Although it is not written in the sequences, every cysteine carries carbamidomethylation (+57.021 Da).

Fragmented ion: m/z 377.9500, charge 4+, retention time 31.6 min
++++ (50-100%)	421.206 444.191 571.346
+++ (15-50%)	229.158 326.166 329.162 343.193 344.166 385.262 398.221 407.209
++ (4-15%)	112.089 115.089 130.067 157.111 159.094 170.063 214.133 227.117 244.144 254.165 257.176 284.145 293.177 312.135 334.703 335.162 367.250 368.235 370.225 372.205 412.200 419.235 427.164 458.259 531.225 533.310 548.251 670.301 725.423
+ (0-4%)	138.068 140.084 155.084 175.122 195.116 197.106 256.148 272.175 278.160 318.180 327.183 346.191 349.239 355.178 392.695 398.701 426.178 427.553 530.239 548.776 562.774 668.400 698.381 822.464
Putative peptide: RGDDSRPGPWRPL, confident, 99%
Formula: C65H101N23O19; Intensity explained: 75%; Bond coverage: 10 of 12; Species: Homo sapiens; Order not fixed by the main ion series: R1-G2, P12-L13
Labelled peaks: 112.09 is R-NH3 immonium, 155.08 is internal PG, 159.09 is W immonium, 197.11 is b2-NH3, 214.13 is b2, 229.16 is y2, 244.14 is internal SR, 254.17 is internal RP, 256.15 is internal PW-CO, 284.15 is internal PW, 312.14 is b3-NH3, 329.16 is b3, 334.70 is y5^2, 335.16 is b6-H2O^2, 343.19 is internal WR, 344.17 is b6^2, 367.25 is y3-H2O, 368.24 is y3-NH3, 385.26 is y3, 392.70 is b7^2, 398.22 is internal SRPG, 412.20 is b8-H2O^2, 421.21 is b8^2, 426.18 is b4-H2O, 427.16 is b4-NH3, 427.55 is b11^3, 444.19 is b4, 531.23 is b5, 533.31 is y9^2, 562.77 is b10^2, 571.35 is y4, 668.40 is y5, 670.30 is b6-NH3, 725.42 is y6

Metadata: Species: Homo sapiens. Ions fragmented via HCD.